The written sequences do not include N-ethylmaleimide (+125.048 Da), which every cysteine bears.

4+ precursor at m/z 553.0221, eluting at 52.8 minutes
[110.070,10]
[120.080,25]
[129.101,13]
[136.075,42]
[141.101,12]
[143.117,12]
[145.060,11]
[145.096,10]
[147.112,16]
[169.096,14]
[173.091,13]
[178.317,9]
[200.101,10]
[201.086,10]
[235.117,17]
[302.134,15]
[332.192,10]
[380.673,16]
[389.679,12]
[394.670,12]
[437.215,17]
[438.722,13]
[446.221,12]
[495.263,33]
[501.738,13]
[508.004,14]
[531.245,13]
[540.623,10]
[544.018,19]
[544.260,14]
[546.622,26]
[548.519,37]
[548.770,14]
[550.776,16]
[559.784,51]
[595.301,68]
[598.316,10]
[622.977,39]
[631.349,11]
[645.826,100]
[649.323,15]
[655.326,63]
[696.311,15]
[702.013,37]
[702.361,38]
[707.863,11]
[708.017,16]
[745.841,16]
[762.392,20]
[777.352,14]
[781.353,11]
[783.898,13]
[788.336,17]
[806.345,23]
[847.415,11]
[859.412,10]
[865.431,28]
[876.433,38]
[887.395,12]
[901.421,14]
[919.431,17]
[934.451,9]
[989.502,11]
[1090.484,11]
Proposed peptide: SGTPHYYLTAEINMDRVNK - 0.99
Molecular formula: C96H149N27O31S | Mass error: -1.8 ppm | Matched intensity: 68% | Bonds covered: 15 of 18 | Residues the ladder does not order: D15-N18
Ions assigned:
mz,ion
645.826,y11(2+)
595.301,y10(2+)
655.326,y16(3+)
559.784,y9(2+)
136.075,imm. Y
622.977,y15(3+)
876.433,y7
702.361,y12(2+)
548.519,prec-H2O(4+)
495.263,y8(2+)
865.431,y14(2+)
806.345,b7
762.392,y6
788.336,b7-H2O
235.117,int PH
919.431,b8
550.776,y9-H2O(2+)
708.017,y18(3+)
147.112,y1
302.134,int TAE
548.770,prec-NH3(4+)
901.421,b8-H2O
438.722,y7(2+)
129.101,y1-H2O
783.898,y13(2+)
173.091,int TA
501.738,b9-H2O(2+)
394.670,b7-H2O(2+)
145.060,b2
781.353,b14-NH3(2+)
631.349,y5
201.086,int AE
859.412,y7-NH3
145.096,int TA-CO
110.070,imm. H

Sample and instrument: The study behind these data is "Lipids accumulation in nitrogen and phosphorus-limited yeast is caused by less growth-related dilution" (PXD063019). The study's record names Yarrowia lipolytica and Rhodotorula toruloides. Sample details: strain: IFO0880; material: cells; method: label-free data-dependent acquisition, Orbitrap Fusion Lumos. The sample was digested using trypsin. Method used for fragmentation: HCD.